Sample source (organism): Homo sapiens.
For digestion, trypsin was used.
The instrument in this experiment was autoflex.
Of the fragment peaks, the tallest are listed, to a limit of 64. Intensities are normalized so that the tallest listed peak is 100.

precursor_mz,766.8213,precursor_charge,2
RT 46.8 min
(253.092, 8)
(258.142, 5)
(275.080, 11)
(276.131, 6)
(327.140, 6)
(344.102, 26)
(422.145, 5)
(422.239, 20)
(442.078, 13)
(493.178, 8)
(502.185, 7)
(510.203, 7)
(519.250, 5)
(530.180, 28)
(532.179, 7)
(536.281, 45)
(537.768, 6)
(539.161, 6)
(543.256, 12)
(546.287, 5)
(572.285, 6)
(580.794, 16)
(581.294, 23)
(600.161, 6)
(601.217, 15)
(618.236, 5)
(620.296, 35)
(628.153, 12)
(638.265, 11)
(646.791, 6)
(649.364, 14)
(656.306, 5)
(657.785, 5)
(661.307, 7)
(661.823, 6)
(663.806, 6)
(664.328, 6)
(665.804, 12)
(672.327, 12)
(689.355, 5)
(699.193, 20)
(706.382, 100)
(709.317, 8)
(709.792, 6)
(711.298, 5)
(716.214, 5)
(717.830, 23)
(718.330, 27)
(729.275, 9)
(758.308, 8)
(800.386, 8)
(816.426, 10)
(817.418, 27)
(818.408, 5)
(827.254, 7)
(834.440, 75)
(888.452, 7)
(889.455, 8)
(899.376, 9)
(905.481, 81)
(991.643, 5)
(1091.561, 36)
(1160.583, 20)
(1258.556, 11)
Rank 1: NC[+57.0215]S[+79.9663]WAQGLNFQK
Confidence in the match: firm, 99%
PTMs: carbamidomethylation on C2 and phosphorylation on S3 | Share of listed intensity explained: 75% | Cleavages seen: 9 of 11 | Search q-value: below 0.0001 | Protein's organism: Homo sapiens | Measured neutral mass: 1531.628 Da | Residues the ladder does not order: F10-K12
Peaks accounted for:
* 258.142 = y_2-17
* 275.080 = b_2
* 276.131 = FQ internal
* 344.102 = b_3-98
* 422.239 = y_3
* 442.078 = b_3
* 519.250 = y_4-17
* 530.180 = b_4-98
* 536.281 = y_4
* 537.768 = y_9-17^2
* 546.287 = y_9^2
* 580.794 = y_10-98^2
* 581.294 = y_10-98^2+i
* 600.161 = a_4
* 601.217 = b_5-98
* 628.153 = b_4
* 649.364 = y_5
* 689.355 = y_6-17
* 699.193 = b_5
* 706.382 = y_6
* 709.792 = y_11^2
* 717.830 = parent-98^2
* 718.330 = parent-98^2+i
* 729.275 = b_6-98
* 758.308 = parent-17^2
* 817.418 = y_7-17
* 827.254 = b_6
* 834.440 = y_7
* 888.452 = y_8-17
* 899.376 = b_8-98
* 905.481 = y_8
* 1091.561 = y_9
* 1160.583 = y_10-98
* 1258.556 = y_10